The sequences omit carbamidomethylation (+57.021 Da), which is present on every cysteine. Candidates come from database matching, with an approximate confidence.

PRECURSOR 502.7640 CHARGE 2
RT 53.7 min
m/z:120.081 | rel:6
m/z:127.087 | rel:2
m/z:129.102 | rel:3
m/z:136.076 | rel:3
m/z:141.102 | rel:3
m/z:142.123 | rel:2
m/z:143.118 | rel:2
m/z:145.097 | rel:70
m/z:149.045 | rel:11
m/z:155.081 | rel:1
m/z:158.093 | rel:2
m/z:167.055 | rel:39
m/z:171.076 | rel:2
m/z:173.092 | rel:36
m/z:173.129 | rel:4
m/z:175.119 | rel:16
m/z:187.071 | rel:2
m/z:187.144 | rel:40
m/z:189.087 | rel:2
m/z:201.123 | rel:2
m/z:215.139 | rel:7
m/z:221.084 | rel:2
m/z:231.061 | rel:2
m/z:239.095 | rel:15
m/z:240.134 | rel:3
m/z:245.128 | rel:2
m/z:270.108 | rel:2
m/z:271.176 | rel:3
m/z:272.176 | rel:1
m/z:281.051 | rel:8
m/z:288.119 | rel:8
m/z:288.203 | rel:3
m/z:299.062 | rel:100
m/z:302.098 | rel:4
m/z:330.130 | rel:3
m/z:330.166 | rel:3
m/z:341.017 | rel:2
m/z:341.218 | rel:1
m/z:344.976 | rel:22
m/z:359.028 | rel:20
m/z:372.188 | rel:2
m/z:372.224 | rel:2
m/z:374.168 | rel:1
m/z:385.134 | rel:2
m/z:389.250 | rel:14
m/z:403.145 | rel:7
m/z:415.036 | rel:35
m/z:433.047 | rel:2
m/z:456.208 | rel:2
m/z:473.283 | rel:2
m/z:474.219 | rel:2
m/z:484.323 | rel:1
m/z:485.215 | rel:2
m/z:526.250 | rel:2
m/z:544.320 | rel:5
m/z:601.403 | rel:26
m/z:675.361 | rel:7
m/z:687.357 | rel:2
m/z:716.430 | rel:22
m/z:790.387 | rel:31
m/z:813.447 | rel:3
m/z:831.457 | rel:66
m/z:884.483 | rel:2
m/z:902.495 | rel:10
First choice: TIDMANIAR - strong
Molecular formula: C41H73N13O14S
Theoretical neutral mass: 1003.5121 Da
Precursor mass error: +1.4 ppm
Taxon: Phaffia rhodozyma
Measured neutral mass: 1003.513 Da
Residues the ladder does not order: T1-I2, N6-A8
Matched peaks: 175.119: y1, 473.283: y4, 544.320: y5, 675.361: y6, 790.387: y7, 215.139: b2, 330.166: b3, 158.093: y1-NH3, 187.144: a2
Probably mixed in: TADDVLTIR, charge 2, m/z 502.27; its peaks: 173.092: b2, 288.119: b3, 288.203: y2, 389.250: y3, 403.145: b4, 601.403: y5, 716.430: y6, 831.457: y7, 902.495: y8

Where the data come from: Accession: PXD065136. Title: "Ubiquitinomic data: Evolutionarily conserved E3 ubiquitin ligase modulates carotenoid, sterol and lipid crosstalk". Species: Phaffia rhodozyma. Conditions of this sample: strain: CBS 6938; genotype: wild type; material: cells; time: 12 h culture; extract: K-ε-GG ubiquitin remnant peptide enrichment. Protein cleavage by trypsin. Fragmentation by HCD; spectra measured on Q Exactive HF-X.